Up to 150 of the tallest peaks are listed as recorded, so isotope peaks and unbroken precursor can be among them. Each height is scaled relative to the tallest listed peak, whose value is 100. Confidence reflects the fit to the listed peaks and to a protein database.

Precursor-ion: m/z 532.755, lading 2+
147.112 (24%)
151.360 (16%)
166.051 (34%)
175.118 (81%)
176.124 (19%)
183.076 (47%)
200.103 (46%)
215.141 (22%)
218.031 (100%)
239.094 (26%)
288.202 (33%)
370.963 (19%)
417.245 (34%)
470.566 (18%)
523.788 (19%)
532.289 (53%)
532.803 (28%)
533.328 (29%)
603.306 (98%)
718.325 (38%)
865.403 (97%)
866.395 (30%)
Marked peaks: 175.118 -> y1, 176.124 -> y1 isotope, 183.076 -> b2-NH3, 200.103 -> b2, 288.202 -> y2, 417.245 -> y3, 603.306 -> y5, 865.403 -> y7
Candidate sequences:
1. AQFDADELR (prob. 0.99)
Modified residues: none
Elemental formula: C45H69N13O17
Monoisotopic mass: 1063.4934 Da
Explained intensity: 50%
Backbone bonds with an ion: 5 of 8
Source protein: Annexin A1 (ANXA1, P04083)
Location: 116-124
Organism: Homo sapiens
Specificity: one end was not made by the enzyme
Residues whose order the peaks leave open: A1-Q2, F3-D4, A5-D6

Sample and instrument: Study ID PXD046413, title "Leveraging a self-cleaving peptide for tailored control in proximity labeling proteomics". The origin of the sample is Homo sapiens. Conditions of this sample: material: cells; extract: streptavidin pull-down of biotinylated proteins. Proteins were proteolysed with trypsin. The mass spectrometer was Q Exactive HF. Note that fragments of known charge are reported as if singly charged.